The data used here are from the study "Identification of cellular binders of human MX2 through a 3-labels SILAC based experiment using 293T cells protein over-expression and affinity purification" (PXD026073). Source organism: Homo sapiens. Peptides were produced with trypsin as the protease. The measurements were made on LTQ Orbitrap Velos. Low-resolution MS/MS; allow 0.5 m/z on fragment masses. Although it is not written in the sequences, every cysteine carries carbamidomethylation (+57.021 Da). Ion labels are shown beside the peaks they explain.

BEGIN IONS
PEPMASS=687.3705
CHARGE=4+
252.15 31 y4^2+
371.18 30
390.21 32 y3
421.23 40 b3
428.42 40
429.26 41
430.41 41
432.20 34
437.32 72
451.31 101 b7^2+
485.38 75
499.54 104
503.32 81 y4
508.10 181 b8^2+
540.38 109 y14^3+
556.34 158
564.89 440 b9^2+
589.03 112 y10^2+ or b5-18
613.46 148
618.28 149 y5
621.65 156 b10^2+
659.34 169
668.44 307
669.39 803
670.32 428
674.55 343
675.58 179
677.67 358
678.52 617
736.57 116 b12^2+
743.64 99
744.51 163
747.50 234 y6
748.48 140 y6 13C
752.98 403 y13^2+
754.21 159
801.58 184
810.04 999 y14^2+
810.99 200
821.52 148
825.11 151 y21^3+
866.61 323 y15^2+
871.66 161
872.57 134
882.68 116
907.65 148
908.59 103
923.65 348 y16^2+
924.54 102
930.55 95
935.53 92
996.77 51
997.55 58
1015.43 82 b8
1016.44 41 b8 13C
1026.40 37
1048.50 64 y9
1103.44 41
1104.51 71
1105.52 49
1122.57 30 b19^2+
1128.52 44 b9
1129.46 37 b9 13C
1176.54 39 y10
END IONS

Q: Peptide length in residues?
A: Residue count: 23.

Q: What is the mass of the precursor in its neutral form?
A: 2745.453 Da, found by subtracting 1.00728 from the m/z and multiplying the difference by 4.

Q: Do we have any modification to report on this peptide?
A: Yes. On the peptide: a heavy SILAC label on K1, a heavy SILAC label on K21 and a heavy SILAC label on K23.

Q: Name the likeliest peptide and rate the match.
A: K[Label:13C(6)15N(2)]HFGEFFNLNQTVQSTIEDIK[Label:13C(6)15N(2)]VK[Label:13C(6)15N(2)]
Est. probability: 99%